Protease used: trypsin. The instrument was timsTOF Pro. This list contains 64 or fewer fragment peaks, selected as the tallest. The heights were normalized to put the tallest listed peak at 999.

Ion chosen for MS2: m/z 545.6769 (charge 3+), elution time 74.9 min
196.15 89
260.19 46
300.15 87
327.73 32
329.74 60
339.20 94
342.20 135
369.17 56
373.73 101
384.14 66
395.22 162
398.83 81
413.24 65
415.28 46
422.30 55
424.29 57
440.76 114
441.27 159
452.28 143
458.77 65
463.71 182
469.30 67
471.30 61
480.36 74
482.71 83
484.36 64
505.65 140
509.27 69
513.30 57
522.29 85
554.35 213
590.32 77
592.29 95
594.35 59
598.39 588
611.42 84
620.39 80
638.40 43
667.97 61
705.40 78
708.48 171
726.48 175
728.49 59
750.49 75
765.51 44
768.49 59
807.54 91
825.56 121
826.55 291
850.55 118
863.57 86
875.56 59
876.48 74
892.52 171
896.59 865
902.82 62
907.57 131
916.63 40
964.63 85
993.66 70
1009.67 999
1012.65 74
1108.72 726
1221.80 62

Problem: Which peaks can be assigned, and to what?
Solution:
m/z 260.19: y2 +LK
m/z 598.39: y5 +PQL
m/z 726.48: y6 +K
m/z 825.56: y7 +V
m/z 896.59: y8 +A
m/z 1009.67: y9 +L
m/z 611.42: y11 2+ +IV
m/z 667.97: y12 2+ +L
m/z 509.27: b5-H2O
m/z 892.52: b9-NH3
m/z 300.15: internal ADL
m/z 339.20: internal PQL
m/z 342.20: internal DLI
m/z 413.24: internal ADLI
m/z 441.27: internal DLIV
m/z 452.28: internal PQLL

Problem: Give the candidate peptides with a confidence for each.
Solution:
1) NADLIVLAVKPQLLK: 99%

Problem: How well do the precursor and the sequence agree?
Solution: Using the theoretical m/z of 545.6783, one obtains an error of -2.6 ppm.

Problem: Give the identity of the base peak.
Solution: The signal at m/z 1009.67 corresponds to y9, namely the last 9 residues (LAVKPQLLK), charge 1+.

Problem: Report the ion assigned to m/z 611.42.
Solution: The ion y11 2+ gives the peak at m/z 611.42; it corresponds to the last 11 residues (IVLAVKPQLLK), charge 2+.